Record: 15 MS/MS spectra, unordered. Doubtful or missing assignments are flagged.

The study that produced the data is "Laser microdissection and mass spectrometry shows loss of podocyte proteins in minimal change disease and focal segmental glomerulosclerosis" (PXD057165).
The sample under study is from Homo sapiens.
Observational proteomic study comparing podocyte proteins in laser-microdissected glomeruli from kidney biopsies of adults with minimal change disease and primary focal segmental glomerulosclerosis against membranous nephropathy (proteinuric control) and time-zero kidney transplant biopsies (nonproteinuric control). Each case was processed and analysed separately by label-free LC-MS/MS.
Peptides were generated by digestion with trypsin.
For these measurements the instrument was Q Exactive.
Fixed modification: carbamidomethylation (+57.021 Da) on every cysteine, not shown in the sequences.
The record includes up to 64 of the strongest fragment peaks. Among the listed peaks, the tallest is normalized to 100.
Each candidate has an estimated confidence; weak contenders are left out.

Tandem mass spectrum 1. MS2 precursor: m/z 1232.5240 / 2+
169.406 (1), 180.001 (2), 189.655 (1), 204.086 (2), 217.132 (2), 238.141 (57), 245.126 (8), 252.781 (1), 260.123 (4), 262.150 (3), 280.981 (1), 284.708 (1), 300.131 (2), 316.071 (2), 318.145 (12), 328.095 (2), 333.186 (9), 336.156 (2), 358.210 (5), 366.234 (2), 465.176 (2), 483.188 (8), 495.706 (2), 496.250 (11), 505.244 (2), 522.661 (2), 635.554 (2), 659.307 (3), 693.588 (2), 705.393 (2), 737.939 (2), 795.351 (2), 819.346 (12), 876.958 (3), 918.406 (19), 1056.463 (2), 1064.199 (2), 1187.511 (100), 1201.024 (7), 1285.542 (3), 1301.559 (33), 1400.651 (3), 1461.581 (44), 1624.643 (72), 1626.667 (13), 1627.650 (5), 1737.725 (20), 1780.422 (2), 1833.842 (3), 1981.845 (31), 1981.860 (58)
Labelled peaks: 245.126 y2-NH3 | 262.150 y2 | 318.145 b3-H2O | 333.186 y3 | 336.156 b3 | 358.210 internal PFL | 465.176 b4-H2O | 483.188 b4 | 496.250 y4 | 505.244 internal M(ox)PFL | 659.307 y5 | 795.351 internal PFLYCN | 819.346 y6 | 918.406 y7 | 1187.511 y10 | 1301.559 y11 | 1461.581 y12 | 1624.643 y13 | 1737.725 y14 | 1981.860 y16
Candidate: FSTM(ox)PFLYCNPGDVCYYASR
Probability: 99%
Lower-ranked matches: none found
Matched intensity: 72%
Taxon: Homo sapiens

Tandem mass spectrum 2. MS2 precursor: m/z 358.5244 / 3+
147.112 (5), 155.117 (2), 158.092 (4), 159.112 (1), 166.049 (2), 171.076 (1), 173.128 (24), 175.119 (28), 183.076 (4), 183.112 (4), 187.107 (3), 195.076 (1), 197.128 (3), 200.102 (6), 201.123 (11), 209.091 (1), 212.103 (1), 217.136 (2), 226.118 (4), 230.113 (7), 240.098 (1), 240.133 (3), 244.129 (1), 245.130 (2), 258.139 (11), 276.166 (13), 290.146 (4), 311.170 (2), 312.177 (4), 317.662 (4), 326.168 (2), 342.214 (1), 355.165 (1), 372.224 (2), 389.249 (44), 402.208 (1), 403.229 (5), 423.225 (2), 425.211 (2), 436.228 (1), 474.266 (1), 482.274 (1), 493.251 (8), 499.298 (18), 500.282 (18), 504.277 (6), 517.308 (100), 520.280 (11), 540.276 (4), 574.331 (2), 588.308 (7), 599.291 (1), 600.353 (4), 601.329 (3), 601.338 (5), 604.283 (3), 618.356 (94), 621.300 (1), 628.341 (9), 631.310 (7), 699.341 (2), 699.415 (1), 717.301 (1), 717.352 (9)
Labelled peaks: 158.092 y1-NH3 | 175.119 y1 | 201.123 a2 | 290.146 y2 | 403.229 y3 | 423.225 y7 2+ | 474.266 y4 | 588.308 y5 | 699.341 y6-H2O | 717.352 y6
Candidate: LDKENAIDR
Probability: 45%
Lower-ranked matches: LDKENALDR (prob. 45%)

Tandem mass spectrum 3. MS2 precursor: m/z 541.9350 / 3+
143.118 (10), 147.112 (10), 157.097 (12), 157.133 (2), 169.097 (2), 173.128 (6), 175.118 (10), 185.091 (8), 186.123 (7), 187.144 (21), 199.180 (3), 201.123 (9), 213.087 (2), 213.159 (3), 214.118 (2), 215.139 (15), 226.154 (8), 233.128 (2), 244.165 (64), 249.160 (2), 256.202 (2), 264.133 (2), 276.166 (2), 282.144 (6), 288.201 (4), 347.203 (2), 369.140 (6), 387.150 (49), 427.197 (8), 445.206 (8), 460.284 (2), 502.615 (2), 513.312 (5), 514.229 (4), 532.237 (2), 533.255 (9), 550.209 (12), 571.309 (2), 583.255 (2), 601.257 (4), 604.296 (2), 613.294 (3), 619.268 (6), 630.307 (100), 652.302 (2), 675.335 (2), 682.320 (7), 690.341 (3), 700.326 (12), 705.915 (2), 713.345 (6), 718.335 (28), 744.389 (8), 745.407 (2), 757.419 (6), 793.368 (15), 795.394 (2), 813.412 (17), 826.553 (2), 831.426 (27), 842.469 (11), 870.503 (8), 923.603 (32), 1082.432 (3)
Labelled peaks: 147.112 y1 | 157.097 a2 | 185.091 b2 | 213.087 internal DP | 213.159 internal VL | 226.154 y2-H2O | 244.165 y2 | 264.133 b3-H2O | 282.144 b3 | 387.150 internal PSSD | 445.206 internal PPSY | 514.229 b5-H2O | 532.237 b5 | 533.255 y5 | 601.257 b6-H2O | 619.268 b6 | 630.307 y6 | 690.341 a7 | 700.326 b7-H2O | 718.335 b7 | 793.368 y7 | 813.412 b8-H2O | 831.426 b8
Candidate: SPPSYSVLYPSSDPK
Probability: 98%
Lower-ranked matches: none found
Matched intensity: 63%
Taxon: Homo sapiens

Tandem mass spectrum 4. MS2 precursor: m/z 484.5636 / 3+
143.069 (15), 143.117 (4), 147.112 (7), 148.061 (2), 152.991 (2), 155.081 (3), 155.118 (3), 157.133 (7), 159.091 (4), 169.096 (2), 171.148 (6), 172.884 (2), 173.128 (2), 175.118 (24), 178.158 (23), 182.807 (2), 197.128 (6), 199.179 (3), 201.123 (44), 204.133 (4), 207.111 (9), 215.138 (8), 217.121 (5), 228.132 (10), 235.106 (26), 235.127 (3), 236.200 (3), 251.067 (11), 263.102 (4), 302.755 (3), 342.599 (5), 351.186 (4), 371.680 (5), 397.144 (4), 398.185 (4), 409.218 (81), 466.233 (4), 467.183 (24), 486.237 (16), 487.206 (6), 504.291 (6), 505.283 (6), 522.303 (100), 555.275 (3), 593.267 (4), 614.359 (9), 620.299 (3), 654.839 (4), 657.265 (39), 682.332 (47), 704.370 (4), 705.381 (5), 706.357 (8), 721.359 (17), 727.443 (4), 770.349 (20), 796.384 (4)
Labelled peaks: 173.128 internal LS-CO | 175.118 y1 | 197.128 b2-CH4SO | 201.123 internal LS | 207.111 internal SF-CO | 235.106 internal SF | 397.144 internal HSGD | 398.185 b3 | 409.218 y3 | 504.291 y4-H2O | 522.303 y4 | 593.267 b6-CH4SO | 657.265 b6 | 682.332 y5 | 770.349 b7
Candidate: LM(ox)HSGDLCLSFR
Probability: 99%
Lower-ranked matches: none found
Matched intensity: 61%
Taxon: Homo sapiens

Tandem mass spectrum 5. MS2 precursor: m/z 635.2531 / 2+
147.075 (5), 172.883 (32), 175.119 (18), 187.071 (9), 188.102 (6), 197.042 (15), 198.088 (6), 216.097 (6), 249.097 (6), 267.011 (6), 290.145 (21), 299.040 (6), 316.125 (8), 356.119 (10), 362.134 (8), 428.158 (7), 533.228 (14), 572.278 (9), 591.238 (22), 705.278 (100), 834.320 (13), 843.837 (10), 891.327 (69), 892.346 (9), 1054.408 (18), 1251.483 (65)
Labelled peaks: 175.119 y1 | 187.071 internal GE | 188.102 a2 | 198.088 b2-H2O | 216.097 b2 | 290.145 y2 | 362.134 b3-NH3 | 533.228 y4 | 705.278 y6 | 834.320 y7 | 1054.408 y9
Candidate: QSYGEGDQDDR
Probability: 99%
Lower-ranked matches: none found
Matched intensity: 44%
Taxon: Homo sapiens

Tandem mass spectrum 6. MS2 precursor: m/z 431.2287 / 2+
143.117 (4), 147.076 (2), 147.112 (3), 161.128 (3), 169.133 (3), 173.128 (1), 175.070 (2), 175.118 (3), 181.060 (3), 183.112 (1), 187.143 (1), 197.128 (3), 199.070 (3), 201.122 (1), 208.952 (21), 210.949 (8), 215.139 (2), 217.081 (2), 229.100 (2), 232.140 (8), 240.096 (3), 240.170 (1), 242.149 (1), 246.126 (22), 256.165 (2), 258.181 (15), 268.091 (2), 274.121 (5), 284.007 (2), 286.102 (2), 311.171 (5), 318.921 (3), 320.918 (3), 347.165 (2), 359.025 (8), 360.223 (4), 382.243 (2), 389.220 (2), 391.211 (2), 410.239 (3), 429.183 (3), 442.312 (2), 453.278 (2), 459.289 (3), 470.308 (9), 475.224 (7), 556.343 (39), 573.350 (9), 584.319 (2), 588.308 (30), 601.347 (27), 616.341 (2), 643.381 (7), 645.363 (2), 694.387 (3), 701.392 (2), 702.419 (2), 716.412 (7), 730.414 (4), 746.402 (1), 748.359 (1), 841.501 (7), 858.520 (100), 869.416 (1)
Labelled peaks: 147.112 y1 | 360.223 y3 | 459.289 y4 | 556.343 y5 | 643.381 y6
Candidate: M(ox)ASPVNVK
Probability: 90%
Lower-ranked matches: none found
Matched intensity: 13%
Taxon: Homo sapiens

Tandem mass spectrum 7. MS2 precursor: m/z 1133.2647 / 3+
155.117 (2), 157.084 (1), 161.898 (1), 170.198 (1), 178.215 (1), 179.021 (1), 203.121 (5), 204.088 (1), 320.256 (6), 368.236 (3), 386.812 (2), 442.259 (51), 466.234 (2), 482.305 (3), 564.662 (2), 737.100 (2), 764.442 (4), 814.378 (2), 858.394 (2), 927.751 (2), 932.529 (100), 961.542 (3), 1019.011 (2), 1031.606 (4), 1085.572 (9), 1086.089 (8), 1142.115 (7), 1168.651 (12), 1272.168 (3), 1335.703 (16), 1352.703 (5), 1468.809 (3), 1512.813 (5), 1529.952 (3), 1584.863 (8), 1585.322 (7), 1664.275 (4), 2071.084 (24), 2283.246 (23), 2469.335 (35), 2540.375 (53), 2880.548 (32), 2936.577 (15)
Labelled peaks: 203.121 a2 | 368.236 y3-NH3 | 482.305 y4 | 764.442 y8 | 858.394 b9 | 932.529 y10 | 1031.606 y11 | 1085.572 y23 2+ | 1142.115 y24 2+ | 1168.651 y12 | 1468.809 y31 2+ | 1512.813 y16 | 2071.084 y22 | 2283.246 y24 | 2469.335 y26 | 2540.375 y27 | 2936.577 y31
Candidate: VMGSSGPLEASVLVTIEASGSSAVHVPAPGGAPPIR
Probability: 90%
Lower-ranked matches: none found
Matched intensity: 64%
Taxon: Homo sapiens

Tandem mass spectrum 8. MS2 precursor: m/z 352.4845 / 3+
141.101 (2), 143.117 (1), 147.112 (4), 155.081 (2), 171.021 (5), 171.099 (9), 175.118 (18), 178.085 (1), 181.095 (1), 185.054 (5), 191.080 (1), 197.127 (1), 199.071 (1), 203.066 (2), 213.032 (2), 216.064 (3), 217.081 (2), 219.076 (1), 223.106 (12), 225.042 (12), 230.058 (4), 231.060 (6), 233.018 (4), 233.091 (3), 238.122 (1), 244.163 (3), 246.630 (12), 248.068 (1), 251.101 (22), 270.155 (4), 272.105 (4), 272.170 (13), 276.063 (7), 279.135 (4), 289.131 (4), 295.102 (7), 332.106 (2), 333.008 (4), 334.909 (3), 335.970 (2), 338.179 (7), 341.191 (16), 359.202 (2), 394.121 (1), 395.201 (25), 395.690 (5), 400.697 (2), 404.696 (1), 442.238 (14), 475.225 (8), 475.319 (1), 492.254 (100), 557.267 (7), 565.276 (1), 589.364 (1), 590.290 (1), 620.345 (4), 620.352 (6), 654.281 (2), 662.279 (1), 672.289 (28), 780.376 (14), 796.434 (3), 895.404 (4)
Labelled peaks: 155.081 internal PG | 175.118 y1 | 246.630 y4 2+ | 248.068 a2 | 276.063 b2 | 289.131 internal CK | 338.179 y2 | 395.201 y3 | 475.225 y4-NH3 | 492.254 y4 | 620.352 y5 | 780.376 y6 | 895.404 y7
Candidate: CDCKPGYR
Probability: 99%
Lower-ranked matches: none found
Matched intensity: 46%
Taxon: Homo sapiens

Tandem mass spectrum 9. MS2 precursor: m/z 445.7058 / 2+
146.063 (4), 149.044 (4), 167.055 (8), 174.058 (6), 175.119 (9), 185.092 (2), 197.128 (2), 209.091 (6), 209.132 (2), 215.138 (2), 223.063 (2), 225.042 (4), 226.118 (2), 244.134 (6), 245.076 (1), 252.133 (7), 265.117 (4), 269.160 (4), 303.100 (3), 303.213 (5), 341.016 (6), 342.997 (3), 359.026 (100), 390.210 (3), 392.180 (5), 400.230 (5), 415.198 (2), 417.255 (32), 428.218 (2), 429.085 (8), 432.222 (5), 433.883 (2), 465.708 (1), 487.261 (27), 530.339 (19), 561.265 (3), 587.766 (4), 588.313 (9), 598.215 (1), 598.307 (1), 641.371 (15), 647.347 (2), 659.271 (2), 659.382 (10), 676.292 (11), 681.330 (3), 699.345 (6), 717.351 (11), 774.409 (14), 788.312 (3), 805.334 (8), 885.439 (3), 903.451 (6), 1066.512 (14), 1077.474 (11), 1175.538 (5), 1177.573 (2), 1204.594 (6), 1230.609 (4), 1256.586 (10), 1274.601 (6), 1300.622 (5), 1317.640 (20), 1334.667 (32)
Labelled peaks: 146.063 a1 | 174.058 b1 | 175.119 y1 | 244.134 y4 2+ | 303.100 b2 | 390.210 y3 | 487.261 y4 | 588.313 y5 | 699.345 y6-H2O | 717.351 y6
Candidate: (ac)-METPSQR
Probability: 99%
Lower-ranked matches: none found
Matched intensity: 16%
Taxon: Homo sapiens

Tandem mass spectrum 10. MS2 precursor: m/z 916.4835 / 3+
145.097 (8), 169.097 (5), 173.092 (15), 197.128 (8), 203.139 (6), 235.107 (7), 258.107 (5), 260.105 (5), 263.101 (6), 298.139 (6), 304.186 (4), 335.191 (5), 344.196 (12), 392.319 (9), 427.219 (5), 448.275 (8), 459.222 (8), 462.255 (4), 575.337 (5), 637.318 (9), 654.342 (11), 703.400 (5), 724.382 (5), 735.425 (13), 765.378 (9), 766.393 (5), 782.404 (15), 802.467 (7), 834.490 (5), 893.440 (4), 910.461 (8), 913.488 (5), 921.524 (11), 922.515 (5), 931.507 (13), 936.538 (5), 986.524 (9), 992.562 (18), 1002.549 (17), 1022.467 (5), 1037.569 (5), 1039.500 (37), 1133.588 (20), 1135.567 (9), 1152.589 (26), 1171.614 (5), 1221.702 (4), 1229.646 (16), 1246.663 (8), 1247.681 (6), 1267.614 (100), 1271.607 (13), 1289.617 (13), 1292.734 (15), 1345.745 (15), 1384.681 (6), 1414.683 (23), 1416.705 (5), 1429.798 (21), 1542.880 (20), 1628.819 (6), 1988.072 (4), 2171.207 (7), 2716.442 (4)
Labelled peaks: 260.105 b2 | 462.255 y4 | 575.337 y5 | 703.400 y6 | 802.467 y7 | 913.488 y8-H2O | 931.507 y8 | 1002.549 y9 | 1133.588 y10 | 1229.646 y11-NH3 | 1246.663 y11 | 1271.607 b13-H2O | 1289.617 b13 | 1345.745 y12 | 1384.681 b14-H2O
Candidate: VCASVTGQSIANTIVLMAEVQLDSLK
Probability: 90%
Lower-ranked matches: none found
Matched intensity: 22%
Taxon: Homo sapiens

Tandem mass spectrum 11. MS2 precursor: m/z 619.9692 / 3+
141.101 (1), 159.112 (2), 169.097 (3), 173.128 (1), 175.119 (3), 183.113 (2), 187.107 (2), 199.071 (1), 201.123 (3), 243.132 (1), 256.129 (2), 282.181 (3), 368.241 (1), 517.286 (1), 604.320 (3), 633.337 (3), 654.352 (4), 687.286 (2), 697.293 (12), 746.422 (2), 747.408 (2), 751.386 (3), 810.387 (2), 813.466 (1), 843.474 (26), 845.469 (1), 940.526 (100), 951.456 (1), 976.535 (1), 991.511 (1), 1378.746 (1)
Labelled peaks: 175.119 y1 | 517.286 y4 | 604.320 y5 | 697.293 b5 | 751.386 y6
Candidate: YRDFDIPAEFSGVWR
Probability: 90%
Lower-ranked matches: none found
Matched intensity: 12%
Taxon: Homo sapiens

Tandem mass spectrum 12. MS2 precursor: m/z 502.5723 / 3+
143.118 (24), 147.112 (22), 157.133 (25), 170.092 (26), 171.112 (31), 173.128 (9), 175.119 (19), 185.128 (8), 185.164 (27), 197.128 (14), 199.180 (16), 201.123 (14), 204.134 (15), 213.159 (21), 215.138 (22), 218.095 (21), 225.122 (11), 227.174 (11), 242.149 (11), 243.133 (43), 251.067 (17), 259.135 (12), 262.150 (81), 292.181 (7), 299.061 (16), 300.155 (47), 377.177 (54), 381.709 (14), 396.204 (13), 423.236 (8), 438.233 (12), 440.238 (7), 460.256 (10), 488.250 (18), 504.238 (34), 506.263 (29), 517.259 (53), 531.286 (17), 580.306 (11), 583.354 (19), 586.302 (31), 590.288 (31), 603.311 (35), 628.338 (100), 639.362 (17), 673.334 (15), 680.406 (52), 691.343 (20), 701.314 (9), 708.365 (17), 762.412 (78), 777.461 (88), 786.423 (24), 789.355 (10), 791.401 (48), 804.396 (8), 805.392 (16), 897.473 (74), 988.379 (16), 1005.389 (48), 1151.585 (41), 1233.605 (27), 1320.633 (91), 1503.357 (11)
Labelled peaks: 175.119 y1 | 262.150 y2 | 377.177 y3 | 423.236 b3 | 586.302 b4 | 590.288 y5 | 673.334 b5 | 701.314 y6-NH3
Candidate: KFFYSDQNVDSR
Probability: 90%
Lower-ranked matches: none found
Matched intensity: 14%

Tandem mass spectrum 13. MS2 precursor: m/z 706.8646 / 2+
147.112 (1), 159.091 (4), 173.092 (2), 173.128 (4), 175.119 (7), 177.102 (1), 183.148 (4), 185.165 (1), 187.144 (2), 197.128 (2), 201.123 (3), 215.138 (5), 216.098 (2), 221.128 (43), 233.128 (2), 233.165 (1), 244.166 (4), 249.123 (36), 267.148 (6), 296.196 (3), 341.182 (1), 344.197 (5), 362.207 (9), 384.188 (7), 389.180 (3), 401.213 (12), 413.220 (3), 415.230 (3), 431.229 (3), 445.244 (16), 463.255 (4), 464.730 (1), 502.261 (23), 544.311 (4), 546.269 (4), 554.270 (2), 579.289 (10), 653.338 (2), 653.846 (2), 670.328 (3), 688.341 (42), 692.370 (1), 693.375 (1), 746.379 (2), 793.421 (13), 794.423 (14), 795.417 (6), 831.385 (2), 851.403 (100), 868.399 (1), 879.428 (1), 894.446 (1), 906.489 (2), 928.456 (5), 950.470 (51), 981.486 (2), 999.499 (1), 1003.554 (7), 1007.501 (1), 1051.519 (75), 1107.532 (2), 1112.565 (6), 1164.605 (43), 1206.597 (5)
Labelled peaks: 159.091 immonium W | 173.128 internal TV-CO | 175.119 y1 | 187.144 internal LT-CO | 197.128 internal LT-H2O | 201.123 internal TV | 215.138 internal LT | 221.128 a2 | 249.123 b2 | 344.197 b3-H2O | 362.207 b3 | 384.188 y3-NH3 | 401.213 y3 | 445.244 b4-H2O | 463.255 b4 | 502.261 y4 | 544.311 b5-H2O | 670.328 y5-H2O | 688.341 y5 | 851.403 y6 | 950.470 y7 | 1051.519 y8 | 1164.605 y9
Candidate: TFLTVYWTPER
Probability: 99%
Lower-ranked matches: none found
Matched intensity: 79%
Taxon: Homo sapiens

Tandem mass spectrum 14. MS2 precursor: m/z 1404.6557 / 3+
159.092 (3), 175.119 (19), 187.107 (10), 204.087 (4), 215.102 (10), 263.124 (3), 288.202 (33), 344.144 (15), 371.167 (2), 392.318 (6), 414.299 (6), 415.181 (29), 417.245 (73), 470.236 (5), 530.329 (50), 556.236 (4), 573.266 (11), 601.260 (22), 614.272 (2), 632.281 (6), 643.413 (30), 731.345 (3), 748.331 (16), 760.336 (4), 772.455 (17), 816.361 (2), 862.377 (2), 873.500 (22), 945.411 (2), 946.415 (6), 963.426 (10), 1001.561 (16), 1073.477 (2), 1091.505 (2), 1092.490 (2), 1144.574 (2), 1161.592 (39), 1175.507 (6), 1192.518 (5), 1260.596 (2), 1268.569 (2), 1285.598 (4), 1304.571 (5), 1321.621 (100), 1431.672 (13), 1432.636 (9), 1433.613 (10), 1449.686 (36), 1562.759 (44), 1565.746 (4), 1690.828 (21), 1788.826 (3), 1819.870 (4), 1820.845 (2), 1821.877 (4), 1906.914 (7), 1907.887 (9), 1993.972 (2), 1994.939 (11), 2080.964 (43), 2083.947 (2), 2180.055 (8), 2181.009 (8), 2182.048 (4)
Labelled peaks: 159.092 immonium W | 175.119 y1 | 187.107 a2 | 215.102 b2 | 288.202 y2 | 344.144 b3 | 371.167 internal NQQ | 415.181 b4 | 417.245 y3 | 470.236 internal NQQV | 530.329 y4 | 573.266 a5 | 601.260 b5 | 643.413 y5 | 748.331 b6 | 772.455 y6 | 862.377 b7 | 873.500 y7 | 945.411 b8-H2O | 963.426 b8 | 1001.561 y8 | 1073.477 b9-H2O | 1144.574 y9-NH3 | 1161.592 y9 | 1175.507 b10-NH3 | 1192.518 b10 | 1321.621 y10 | 1431.672 y11-H2O | 1432.636 y11-NH3 | 1449.686 y11 | 1562.759 y12 | 1690.828 y13 | 1819.870 y14 | 1906.914 y15 | 2080.964 y17 | 2180.055 y18
Candidate: DVEAWFNTQTEELNQQVVSSSEQLQCCQTEIIELR
Probability: 99%
Lower-ranked matches: none found
Matched intensity: 86%
Taxon: Homo sapiens

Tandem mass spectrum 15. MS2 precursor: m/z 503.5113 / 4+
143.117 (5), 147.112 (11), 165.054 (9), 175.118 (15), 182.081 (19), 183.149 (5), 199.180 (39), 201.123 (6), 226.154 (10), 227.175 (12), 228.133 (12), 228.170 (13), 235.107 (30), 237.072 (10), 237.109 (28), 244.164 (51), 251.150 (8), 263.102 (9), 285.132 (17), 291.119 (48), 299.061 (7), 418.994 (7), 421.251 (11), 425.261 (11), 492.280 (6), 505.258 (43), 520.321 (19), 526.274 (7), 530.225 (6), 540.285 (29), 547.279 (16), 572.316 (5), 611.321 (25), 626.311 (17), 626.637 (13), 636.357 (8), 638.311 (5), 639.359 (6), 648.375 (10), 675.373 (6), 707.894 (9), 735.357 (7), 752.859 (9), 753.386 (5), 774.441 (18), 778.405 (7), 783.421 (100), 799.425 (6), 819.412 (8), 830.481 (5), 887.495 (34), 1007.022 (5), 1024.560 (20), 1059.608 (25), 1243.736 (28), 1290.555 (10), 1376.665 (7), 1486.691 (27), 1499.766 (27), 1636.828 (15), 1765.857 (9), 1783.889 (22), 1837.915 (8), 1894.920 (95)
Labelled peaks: 147.112 y1 | 226.154 y2-H2O | 228.133 b2 | 244.164 y2 | 492.280 y4 | 830.481 y7 | 887.495 y8 | 1024.560 y9 | 1499.766 y13 | 1636.828 y14 | 1783.889 y15 | 1894.920 y16-NH3
Candidate: VQFHTCTIHGPQLTFPK
Probability: 99%
Lower-ranked matches: none found
Matched intensity: 27%
Taxon: Homo sapiens